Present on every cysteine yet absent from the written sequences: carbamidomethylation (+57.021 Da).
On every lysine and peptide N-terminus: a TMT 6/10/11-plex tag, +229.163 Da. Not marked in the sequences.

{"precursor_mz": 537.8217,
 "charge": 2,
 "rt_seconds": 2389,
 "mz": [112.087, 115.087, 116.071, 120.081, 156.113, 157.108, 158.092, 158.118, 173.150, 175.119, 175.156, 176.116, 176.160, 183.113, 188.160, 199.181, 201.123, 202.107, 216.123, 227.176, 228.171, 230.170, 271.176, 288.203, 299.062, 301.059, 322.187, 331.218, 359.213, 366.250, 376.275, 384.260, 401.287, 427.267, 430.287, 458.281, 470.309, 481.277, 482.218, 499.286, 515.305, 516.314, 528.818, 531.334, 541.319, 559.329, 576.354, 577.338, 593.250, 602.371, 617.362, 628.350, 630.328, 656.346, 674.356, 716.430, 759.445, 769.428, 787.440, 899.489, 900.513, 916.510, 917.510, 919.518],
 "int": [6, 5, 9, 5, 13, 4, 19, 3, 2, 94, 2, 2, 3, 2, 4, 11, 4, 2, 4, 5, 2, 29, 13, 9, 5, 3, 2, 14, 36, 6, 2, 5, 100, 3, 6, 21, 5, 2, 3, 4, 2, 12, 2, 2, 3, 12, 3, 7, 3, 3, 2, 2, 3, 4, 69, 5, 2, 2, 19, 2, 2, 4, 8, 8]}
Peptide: EVTDLLR
ID confidence: firm, 98%
Elemental formula: C44[13C]4H84N11[15N]O15; Calculated mass: 1073.6284 Da; Backbone bonds with an ion: 6 of 6; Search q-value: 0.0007; Stretches of unproven order: none
Fragment assignments:
R-NH3 immonium 112.09
y_1-H2O 157.11
y_1-NH3 158.09
y_1 175.12
internal-VT-H2O 183.11
internal-LL-CO 199.18
internal-VT 201.12
internal-LL 227.18
intact tag 230.17
y_2-NH3 271.18
y_2 288.20
a_1 331.22
b_1 359.21
y_3-NH3 384.26
y_3 401.29
a_2 430.29
b_2 458.28
y_4-NH3 499.29
y_4 516.31
precursor-H2O++ 528.82
a_3 531.33
b_3-H2O 541.32
b_3 559.33
y_5 617.36
b_4-H2O 656.35
b_4 674.36
y_6 716.43
a_5 759.45
b_5-H2O 769.43
b_5 787.44

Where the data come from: Sampled organism(s): Mus musculus. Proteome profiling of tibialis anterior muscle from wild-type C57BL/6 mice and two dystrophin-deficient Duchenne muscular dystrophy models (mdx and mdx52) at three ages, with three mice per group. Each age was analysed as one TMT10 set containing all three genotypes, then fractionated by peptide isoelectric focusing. Conditions of this sample: strain: C57BL/6 background; material: tibialis anterior muscle; health: mixed: healthy and Duchenne muscular dystrophy models; time: 80 weeks of age; multiplexed genotypes: wild type, mdx, mdx52 (3 mice each); fraction: IEF fraction 20. Proteins were proteolysed with trypsin. Instrument = Q Exactive; fragmentation = HCD.